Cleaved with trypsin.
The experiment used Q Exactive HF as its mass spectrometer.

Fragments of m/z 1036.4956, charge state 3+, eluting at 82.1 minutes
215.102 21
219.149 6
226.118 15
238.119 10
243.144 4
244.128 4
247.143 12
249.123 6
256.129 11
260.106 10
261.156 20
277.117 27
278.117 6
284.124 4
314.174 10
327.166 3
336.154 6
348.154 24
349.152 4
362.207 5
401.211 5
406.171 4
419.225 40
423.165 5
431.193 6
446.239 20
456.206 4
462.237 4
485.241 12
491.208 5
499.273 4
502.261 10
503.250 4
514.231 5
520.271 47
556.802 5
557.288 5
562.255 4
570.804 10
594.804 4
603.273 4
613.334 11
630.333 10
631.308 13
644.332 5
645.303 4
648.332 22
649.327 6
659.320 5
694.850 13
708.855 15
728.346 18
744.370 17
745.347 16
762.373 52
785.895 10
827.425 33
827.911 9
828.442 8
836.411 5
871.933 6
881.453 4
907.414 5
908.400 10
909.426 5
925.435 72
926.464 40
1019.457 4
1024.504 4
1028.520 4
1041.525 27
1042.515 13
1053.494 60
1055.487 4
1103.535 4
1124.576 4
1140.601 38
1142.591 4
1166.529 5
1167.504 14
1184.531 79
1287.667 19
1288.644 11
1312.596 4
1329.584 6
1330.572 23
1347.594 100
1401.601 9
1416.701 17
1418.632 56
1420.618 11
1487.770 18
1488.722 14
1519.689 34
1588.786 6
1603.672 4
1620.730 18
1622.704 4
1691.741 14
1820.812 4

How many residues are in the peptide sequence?
A total of 28 residues.

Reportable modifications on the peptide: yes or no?
The answer is no.

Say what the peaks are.
y2: 261.156
y3: 362.207
y4: 419.225
y5: 520.271
y6: 648.332
y7: 762.373
y8: 925.435
y9: 1053.494
y10: 1184.531
y11: 1347.594
y12: 1418.632
y13: 1519.689
y14: 1620.730
y15: 1691.741
y16: 1820.812
b5: 485.241
b6: 613.334
b8: 827.425
b10: 1041.525
b11: 1140.601
b11++: 570.804
b12: 1287.667
b12++: 644.332
b13: 1416.701
b13++: 708.855
b14: 1487.770
b14++: 744.370
b15: 1588.786
y2-H2O: 243.144
y2-NH3: 244.128
y4-H2O: 401.211
y5-H2O: 502.261
y5-NH3: 503.250
y6-H2O: 630.333
y6-NH3: 631.308
y7-NH3: 745.347
y8-H2O: 907.414
y8-NH3: 908.400
y10-H2O: 1166.529
y10-NH3: 1167.504
y11-H2O: 1329.584
y11-NH3: 1330.572
y12-NH3: 1401.601
b10-NH3: 1024.504
b15-H2O++: 785.895
b16-H2O++: 836.411
b17-H2O++: 871.933
DV internal: 215.102
VF-CO internal: 219.149
VF internal: 247.143
FE-CO internal: 249.123
MQ internal: 260.106
FE internal: 277.117
TAY internal: 336.154
FEA internal: 348.154
QYN internal: 406.171

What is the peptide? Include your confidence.
ANKGNKDVVDVFEATTAYMQYNQTGTNK
Posterior probability: 99%
Lower-ranked matches: none in contention

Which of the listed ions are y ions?
y2, y3, y4, y5, y6, y7, y8, y9, y10, y11, y12, y13, y14, y15 and y16.

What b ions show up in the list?
b5, b6, b8, b10, b11, b12, b13, b14 and b15.